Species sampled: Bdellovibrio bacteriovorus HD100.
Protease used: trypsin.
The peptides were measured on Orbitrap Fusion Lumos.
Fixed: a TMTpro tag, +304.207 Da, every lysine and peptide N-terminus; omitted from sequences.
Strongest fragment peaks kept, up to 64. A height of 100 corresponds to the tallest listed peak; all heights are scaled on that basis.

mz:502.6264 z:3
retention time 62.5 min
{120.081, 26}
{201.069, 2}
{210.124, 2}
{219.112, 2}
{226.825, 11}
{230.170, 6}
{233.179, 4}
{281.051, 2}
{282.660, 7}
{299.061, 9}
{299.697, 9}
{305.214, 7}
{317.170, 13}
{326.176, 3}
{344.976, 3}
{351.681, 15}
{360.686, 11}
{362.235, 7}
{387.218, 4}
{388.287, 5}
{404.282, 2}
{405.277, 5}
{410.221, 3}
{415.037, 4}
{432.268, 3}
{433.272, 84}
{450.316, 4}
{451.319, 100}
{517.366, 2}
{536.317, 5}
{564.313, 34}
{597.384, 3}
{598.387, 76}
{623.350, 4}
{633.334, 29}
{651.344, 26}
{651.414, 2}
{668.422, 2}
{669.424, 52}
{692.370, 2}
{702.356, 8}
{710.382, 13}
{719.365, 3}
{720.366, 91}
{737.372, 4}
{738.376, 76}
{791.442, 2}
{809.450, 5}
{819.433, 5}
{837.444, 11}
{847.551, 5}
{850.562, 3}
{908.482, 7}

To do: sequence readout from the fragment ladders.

From precursor m/z 502.6264 and charge 3+, the neutral mass comes to 1504.857 Da.

y series, read from the C-terminus, starting from water plus a proton (19.018):
y1 451.319: +432.301 = K(+304.21)
y2 598.387: +147.068 = F
y3 669.424: +71.037 = A
Interval from the last y ion to the full peptide (MH+): 836.44 = a gap, not read here

b ions: N-terminus first, starting mass one proton (1.007):
b1 362.235: +361.228 = G with the terminal +304.21
b2 433.272: +71.037 = A
b3 564.313: +131.041 = M
b4 651.344: +87.031 = S
b5 738.376: +87.032 = S
b6 837.444: +99.068 = V
b7 908.482: +71.038 = A
Subtract the last b ion from the whole peptide (MH+, less water): 579.37 = tentatively F + K(+304.21), order unknown

This spectrum was matched to GAMSSVAFK, which has a computed mass of 1504.857 Da.

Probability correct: 0.99
Labelled peaks:
| m/z | ion |
|---|---|
| 120.081 | immonium F |
| 219.112 | int AF |
| 299.697 | y2++ |
| 305.214 | whole tag |
| 362.235 | b1 |
| 405.277 | a2 |
| 433.272 | b2 |
| 451.319 | y1 |
| 536.317 | a3 |
| 564.313 | b3 |
| 598.387 | y2 |
| 623.350 | a4 |
| 633.334 | b4-H2O |
| 651.344 | b4 |
| 651.414 | y3-H2O |
| 669.424 | y3 |
| 710.382 | a5 |
| 720.366 | b5-H2O |
| 738.376 | b5 |
| 809.450 | a6 |
| 819.433 | b6-H2O |
| 837.444 | b6 |
| 908.482 | b7 |